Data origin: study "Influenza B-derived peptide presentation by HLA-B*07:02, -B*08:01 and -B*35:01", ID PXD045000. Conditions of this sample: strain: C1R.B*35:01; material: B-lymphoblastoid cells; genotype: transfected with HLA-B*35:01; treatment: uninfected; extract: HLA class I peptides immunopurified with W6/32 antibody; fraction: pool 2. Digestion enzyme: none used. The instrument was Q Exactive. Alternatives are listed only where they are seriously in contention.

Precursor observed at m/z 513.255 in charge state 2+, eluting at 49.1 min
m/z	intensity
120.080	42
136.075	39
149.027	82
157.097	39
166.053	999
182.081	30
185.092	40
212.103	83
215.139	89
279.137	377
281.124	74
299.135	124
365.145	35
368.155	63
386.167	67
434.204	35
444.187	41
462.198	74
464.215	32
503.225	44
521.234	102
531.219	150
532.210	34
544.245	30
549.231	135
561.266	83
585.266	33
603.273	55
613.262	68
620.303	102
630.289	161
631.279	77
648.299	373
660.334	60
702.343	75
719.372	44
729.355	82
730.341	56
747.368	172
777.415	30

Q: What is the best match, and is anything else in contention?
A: SPNSYVVIM(ox)
P(correct): 0.99

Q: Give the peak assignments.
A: 136.075 -> Y immonium, 157.097 -> a2, 166.053 -> y1, 185.092 -> b2, 212.103 -> int. PN, 215.139 -> y2-CH4SO, 279.137 -> y2, 281.124 -> b3-H2O, 299.135 -> b3, 365.145 -> int. NSY, 368.155 -> b4-H2O, 386.167 -> b4, 462.198 -> int. PNSY, 464.215 -> int. NSYV, 521.234 -> a5, 531.219 -> b5-H2O, 549.231 -> b5, 561.266 -> int. PNSYV, 620.303 -> a6, 630.289 -> b6-H2O, 648.299 -> b6, 660.334 -> int. PNSYVV, 719.372 -> a7, 729.355 -> b7-H2O, 730.341 -> b7-NH3, 747.368 -> b7, 777.415 -> y7-CH4SO